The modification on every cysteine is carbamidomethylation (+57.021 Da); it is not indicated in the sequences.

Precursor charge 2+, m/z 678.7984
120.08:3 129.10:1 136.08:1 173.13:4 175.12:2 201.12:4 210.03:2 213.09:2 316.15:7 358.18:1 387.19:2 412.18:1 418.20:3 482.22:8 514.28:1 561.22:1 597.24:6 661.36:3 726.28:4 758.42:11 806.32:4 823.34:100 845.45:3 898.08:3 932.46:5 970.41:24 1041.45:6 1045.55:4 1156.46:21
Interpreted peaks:
175.12: y1 +R
482.22: y3 +FC
597.24: y4 +D
726.28: y5 +E
823.34: y6 +P
412.18: y6 2+
970.41: y7 +F
1041.45: y8 +A
1156.46: y9 +D
201.12: b2 +SL
316.15: b3 +D
387.19: b4 +A
806.32: y6-NH3
173.13: a2
120.08: Imm-F
Match: SLDAFPEDFCR
P(correct): 0.99
Formula: C59H85N15O20S
Share of listed intensity explained: 83%
Backbone bonds with an ion: 8 of 10
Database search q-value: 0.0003
Measured neutral mass: 1355.582 Da
Residues whose order the peaks leave open: S1-L2, F9-C10

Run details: The enzyme used for digestion was trypsin.